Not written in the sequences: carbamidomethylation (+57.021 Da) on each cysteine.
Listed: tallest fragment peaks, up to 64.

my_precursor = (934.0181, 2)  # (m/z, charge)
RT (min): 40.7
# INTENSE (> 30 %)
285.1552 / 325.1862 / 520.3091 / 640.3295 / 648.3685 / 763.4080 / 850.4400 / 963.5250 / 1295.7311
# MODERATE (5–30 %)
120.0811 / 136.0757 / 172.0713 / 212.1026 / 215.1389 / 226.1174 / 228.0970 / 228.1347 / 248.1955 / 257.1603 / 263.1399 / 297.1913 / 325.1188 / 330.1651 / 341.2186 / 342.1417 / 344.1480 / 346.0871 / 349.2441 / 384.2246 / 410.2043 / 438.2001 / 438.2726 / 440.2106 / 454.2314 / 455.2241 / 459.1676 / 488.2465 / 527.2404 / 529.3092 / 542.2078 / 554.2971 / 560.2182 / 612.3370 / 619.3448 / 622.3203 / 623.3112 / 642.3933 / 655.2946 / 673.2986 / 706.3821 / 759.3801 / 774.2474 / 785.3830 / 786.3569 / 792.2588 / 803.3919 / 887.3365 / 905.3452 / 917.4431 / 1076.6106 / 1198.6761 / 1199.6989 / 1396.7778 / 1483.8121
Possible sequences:
1) GNIVSTPPTSGTILPGVTR (prob. 90%)
Mods: none
Elemental formula: C81H139N23O27
Calculated monoisotopic mass: 1866.0211 Da
Backbone bonds with an ion: 8 of 18
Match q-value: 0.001
Explained peaks: 172.0713: b2, 257.1603: a3, 285.1552: b3, 384.2246: b4, 440.2106: PPTSG internal, 454.2314: b5-NH3, 529.3092: y5, 554.2971: b6-H2O, 642.3933: y6, 648.3685: y13++, 1198.6761: y12, 1295.7311: y13, 1396.7778: y14, 1483.8121: y15

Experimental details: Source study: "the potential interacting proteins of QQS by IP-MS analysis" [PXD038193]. Source organism: Arabidopsis thaliana. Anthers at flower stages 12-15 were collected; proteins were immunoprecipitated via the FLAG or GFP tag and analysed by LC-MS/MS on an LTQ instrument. Experimental condition: material: anthers; time: flower stage 12-15; genotype: wild type; extract: anti-FLAG immunoprecipitation. Digested with trypsin. Precursors were fragmented using HCD; instrument: LTQ.